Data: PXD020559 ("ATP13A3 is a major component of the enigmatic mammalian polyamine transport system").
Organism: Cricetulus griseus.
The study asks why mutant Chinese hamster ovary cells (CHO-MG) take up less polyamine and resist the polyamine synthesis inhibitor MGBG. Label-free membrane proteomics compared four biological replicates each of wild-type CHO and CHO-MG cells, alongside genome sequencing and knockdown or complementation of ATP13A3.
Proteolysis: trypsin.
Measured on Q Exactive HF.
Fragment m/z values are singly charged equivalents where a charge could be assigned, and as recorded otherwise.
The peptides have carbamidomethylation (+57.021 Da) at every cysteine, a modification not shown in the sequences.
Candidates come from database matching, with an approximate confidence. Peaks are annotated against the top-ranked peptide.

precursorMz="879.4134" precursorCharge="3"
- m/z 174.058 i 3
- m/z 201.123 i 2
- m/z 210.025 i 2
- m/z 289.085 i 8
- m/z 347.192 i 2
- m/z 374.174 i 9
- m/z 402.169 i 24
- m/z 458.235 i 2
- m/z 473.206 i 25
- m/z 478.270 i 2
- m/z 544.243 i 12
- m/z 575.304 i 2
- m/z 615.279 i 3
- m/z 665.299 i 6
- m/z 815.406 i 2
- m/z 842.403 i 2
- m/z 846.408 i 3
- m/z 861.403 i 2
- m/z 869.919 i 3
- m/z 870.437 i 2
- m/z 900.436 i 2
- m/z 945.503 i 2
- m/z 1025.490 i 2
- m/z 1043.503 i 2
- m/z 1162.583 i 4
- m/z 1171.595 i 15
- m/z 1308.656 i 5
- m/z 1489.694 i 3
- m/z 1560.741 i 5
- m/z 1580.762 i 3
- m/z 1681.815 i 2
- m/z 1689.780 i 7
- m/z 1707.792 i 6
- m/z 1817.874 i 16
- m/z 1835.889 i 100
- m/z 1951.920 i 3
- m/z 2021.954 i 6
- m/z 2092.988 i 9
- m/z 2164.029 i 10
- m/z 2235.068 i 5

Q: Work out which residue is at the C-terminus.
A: Lysine, symbol K.

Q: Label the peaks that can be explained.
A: 174.06 = b1; 289.09 = b2; 347.19 = y3; 374.17 = a3; 402.17 = b3; 473.21 = b4; 544.24 = b5; 575.30 = y5; 615.28 = b6; 861.40 = y16-NH3 2+; 869.92 = y16 2+; 945.50 = y8; 1171.60 = y10; 1308.66 = y11; 1580.76 = y14; 1681.82 = y15; 1817.87 = y17-H2O; 1835.89 = y17; 2021.95 = y19; 2092.99 = y20; 2164.03 = y21; 2235.07 = y22

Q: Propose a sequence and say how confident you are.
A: (+42.01)-MDLAAAADPGTGSQHPEVRDEVAEK
P(correct): 99%
Also possible: none close

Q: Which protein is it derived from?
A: Lactase/phlorizin hydrolase (I79_003354, G3GZQ9), residues 1 to 25; it is shared, with other genes numbering 1.

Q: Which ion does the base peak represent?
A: Ion: y17. m/z: 1835.889. Corresponds to the last 17 residues (PGTGSQHPEVRDEVAEK), charge 1+.

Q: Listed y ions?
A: y3, y5, y8, y10, y11, y14, y15, y16, y17, y19, y20, y21 and y22.

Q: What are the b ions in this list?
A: b1, b2, b3, b4, b5 and b6.